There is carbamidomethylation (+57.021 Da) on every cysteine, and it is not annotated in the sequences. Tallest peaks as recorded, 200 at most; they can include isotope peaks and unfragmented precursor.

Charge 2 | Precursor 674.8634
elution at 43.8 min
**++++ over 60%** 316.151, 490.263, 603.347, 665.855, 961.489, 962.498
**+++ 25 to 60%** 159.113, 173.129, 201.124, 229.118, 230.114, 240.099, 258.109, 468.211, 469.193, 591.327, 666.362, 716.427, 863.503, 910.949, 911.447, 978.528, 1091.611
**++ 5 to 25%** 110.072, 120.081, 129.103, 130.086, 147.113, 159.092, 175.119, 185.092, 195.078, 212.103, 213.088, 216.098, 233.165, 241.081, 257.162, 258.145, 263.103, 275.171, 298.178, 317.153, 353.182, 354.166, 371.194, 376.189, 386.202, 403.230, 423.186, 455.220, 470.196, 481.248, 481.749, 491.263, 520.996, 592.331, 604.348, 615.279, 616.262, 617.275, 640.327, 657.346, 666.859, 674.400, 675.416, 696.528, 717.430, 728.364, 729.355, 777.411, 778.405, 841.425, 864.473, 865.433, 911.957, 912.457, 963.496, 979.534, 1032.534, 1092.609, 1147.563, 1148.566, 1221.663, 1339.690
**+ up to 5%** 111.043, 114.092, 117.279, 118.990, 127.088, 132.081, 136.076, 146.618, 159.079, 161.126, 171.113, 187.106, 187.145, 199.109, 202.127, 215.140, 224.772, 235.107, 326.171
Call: QELDFILSQQK - 90%
Mods: none | Monoisotopic mass: 1347.7034 Da | Precursor error: +6.5 ppm | Backbone bonds with an ion: 9 of 10 | Observed mass: 1347.712 Da | Order taken from the database: Q1-E2
Marked peaks:
120.081,immonium F
129.103,y_1-H2O
130.086,y_1-NH3
147.113,y_1
173.129,internal-LS-CO
201.124,internal-LS
202.127,internal-LS iso1
216.098,internal-SQ
229.118,internal-LD
230.114,a_2
235.107,internal-DF-CO
240.099,b_2-H2O
241.081,b_2-NH3
257.162,y_2-H2O
258.109,b_2
258.145,y_2-NH3
263.103,internal-DF
275.171,y_2
353.182,b_3-H2O
354.166,b_3-NH3
371.194,b_3
376.189,internal-LDF
386.202,y_3-NH3
403.230,y_3
468.211,b_4-H2O
469.193,b_4-NH3
470.196,b_4-NH3 iso1
490.263,y_4
491.263,y_4 iso1
603.347,y_5
604.348,y_5 iso1
615.279,b_5-H2O
616.262,b_5-NH3
665.855,precursor-H2O^2
666.362,precursor-H2O^2 iso1
666.859,precursor-H2O^2 iso2
716.427,y_6
717.430,y_6 iso1
728.364,b_6-H2O
863.503,y_7
978.528,y_8
979.534,y_8 iso1
1091.611,y_9
1092.609,y_9 iso1

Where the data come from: Sampled organism(s): Homo sapiens. Acquired with HCD fragmentation.